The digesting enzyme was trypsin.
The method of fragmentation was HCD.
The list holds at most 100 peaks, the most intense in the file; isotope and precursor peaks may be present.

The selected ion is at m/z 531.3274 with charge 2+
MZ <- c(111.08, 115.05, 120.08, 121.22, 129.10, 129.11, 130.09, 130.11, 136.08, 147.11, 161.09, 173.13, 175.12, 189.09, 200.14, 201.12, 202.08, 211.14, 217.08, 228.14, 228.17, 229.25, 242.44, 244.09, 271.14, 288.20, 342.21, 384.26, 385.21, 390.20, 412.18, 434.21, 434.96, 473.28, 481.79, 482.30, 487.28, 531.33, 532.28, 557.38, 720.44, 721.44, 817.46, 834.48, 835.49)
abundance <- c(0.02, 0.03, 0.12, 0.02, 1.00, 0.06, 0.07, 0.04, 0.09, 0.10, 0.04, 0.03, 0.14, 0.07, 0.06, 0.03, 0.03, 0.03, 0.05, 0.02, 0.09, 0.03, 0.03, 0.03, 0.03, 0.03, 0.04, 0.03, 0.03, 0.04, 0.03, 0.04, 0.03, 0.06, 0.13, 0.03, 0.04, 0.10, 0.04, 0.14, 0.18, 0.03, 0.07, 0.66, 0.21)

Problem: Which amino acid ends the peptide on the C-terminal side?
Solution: R, that is, arginine.

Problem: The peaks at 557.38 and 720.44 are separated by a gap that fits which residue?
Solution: The spacing of 163.06 matches tyrosine (Y), whose residue mass is 163.06.

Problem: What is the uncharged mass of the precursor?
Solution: 1060.640 Da, from (m/z − 1.00728) × 2.

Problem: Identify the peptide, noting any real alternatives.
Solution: VKNYGVLLR, probability 99%

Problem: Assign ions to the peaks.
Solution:
ion	m/z
y7+	834.48
y7+ iso1	835.49
y6+	720.44
y1+	175.12
y5+	557.38
y8++	481.79
imm. Y	136.08
b2+	228.17
y7-NH3+	817.46
imm. R	129.11
b3+	342.21
b2-NH3+	211.14
y8++ iso1	482.30
y2+	288.20
y3-NH3+	384.26

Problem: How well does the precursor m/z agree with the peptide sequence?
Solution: The calculated m/z comes out at 531.3269, for an error of +0.9 ppm.

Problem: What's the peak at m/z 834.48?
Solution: The ion at m/z 834.48 is y7+, corresponding to the last 7 residues (NYGVLLR), charge 1+.

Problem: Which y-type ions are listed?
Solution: y1, y2, y5, y6, y7 and y8.

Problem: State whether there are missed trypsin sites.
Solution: The sequence shows 1: after K2.